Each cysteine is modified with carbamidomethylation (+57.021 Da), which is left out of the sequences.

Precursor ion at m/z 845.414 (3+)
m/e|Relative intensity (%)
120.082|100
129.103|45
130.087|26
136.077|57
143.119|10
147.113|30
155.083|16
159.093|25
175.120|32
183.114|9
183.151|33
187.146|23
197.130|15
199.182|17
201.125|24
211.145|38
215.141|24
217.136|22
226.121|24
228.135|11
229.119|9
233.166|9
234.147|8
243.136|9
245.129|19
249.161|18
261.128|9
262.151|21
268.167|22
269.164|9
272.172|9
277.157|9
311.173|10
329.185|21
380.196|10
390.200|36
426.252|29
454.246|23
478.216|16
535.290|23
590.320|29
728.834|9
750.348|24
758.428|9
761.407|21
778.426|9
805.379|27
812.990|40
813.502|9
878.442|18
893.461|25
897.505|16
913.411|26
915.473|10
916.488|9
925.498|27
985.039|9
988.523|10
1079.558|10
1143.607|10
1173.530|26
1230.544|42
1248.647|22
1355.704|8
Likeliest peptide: PLGWPIGGFPGPQGPYYCSIGADK - confident, 99%
Share of listed intensity explained: 63%; Observed mass: 2533.220 Da; Peptide ends: one end was not made by the enzyme; Residues whose order the peaks leave open: P1-L2, P5-G8, P10-Q13, P15-Y16, S19-I20, G21-D23
Annotation: 147.11 is y1; 390.20 is y4; 590.32 is y6; 750.35 is y7; 913.41 is y8; 1173.53 is y10; 1230.54 is y11; 805.38 is y15++; 211.15 is b2; 268.17 is b3; 454.25 is b4; 778.43 is b8; 925.50 is b9; 129.10 is y1-H2O; 130.09 is y1-NH3; 183.15 is a2; 426.25 is a4; 897.51 is a9; 155.08 is internal PG; 183.11 is internal SI-H2O; 201.13 is internal SI; 217.14 is internal FP-CO; 226.12 is internal PQ; 228.14 is internal IGG; 245.13 is internal FP; 329.19 is internal SIGA; 380.20 is internal PGPQ; 120.08 is imm(F); 136.08 is imm(Y); 159.09 is imm(W)

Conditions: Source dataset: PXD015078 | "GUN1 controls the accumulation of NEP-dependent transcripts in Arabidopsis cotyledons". The sample originates from Arabidopsis thaliana. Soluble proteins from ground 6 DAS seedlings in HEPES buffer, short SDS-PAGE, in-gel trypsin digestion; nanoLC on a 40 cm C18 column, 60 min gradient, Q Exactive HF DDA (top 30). Digestion of the proteins employed trypsin.